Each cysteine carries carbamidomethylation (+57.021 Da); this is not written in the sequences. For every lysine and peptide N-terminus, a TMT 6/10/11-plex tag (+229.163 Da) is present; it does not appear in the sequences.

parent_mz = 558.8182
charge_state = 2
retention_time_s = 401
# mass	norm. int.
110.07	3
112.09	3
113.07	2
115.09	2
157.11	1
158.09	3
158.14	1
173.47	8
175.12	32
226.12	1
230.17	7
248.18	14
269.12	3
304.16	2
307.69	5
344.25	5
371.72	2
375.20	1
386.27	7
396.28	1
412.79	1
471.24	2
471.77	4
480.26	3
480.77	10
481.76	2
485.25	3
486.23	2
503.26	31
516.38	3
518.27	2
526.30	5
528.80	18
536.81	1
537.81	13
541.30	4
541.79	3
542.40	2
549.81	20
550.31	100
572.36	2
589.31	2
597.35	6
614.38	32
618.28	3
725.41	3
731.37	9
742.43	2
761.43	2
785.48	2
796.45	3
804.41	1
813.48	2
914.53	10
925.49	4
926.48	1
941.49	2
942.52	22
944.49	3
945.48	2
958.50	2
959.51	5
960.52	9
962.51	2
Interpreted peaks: y1 +R 175.12, y2 +E 304.16, y3 +A 375.20, y4 +Q 503.26, y5 +D 618.28, y6 +I 731.37, b1 +R 386.27, b3 +ID 614.38, b4 +Q 742.43, b4^2 371.72, b5 +A 813.48, b6 +E 942.52, b6^2 471.77, y1-H2O 157.11, y1-NH3 158.09, y4-H2O 485.25, y4-NH3 486.23, b3-NH3 597.35, b4-NH3 725.41, b5-NH3 796.45, b6-NH3 925.49, a5 785.48, a6 914.53, parent-H2O^2 549.81, parent-NH3^2 550.31, imm R-NH3 112.09, whole tag 230.17
Best match: RIDQAER
How sure: 0.99
Modifications: only the fixed ones
Precursor mass error: -2.8 ppm
Share of listed intensity explained: 68%
Bonds covered: 6 of 6
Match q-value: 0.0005
Precursor neutral mass: 1115.622 Da

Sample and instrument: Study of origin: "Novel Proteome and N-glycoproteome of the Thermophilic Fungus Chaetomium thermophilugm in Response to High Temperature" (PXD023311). The sample originates from Thermochaetoides thermophila. Sample conditions: strain: CGMCC 3.17990; material: mycelium; medium: CCM medium; time: 3 days growth; temperature: 30, 50 and 55 °C mixed in one TMT set; fraction: 12. Digestion: trypsin. Instrument: Q Exactive Plus (fragmentation by HCD).